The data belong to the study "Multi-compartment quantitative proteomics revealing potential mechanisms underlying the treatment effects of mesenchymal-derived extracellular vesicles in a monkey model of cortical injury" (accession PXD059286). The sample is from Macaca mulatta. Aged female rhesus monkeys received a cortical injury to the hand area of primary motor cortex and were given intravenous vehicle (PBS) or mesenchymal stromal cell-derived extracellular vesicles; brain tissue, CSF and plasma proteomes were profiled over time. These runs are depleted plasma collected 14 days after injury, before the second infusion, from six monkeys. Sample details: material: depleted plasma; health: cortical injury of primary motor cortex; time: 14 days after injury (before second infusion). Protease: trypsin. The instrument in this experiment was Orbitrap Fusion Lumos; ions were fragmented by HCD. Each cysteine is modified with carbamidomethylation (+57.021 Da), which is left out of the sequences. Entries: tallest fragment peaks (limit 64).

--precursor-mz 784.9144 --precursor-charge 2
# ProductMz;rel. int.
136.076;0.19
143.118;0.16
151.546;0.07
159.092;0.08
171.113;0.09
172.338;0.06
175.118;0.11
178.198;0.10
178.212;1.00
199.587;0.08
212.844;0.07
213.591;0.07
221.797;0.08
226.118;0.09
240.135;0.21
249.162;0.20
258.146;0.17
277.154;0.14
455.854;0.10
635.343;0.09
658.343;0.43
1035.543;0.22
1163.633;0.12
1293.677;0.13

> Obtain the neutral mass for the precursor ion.
1567.814 Da, where the mass equals 2 times (m/z − 1.00728).

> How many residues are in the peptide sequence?
It has 13 residues.

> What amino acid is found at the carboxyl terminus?
K = lysine.

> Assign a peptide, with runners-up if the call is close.
1. LYEKTYLPAVDEK: 99%

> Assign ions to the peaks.
y_6 = 658.343, y_9 = 1035.543, y_10 = 1163.633, b_2 = 277.154, b_5 = 635.343, b_11 = 1293.677, y_2-H2O = 258.146, a_2 = 249.162, int. AV-CO = 143.118, int. AV = 171.113, Y immonium = 136.076

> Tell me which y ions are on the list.
y6, y9 and y10.

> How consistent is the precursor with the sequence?
Expected m/z 784.9140; deviation +0.6 ppm.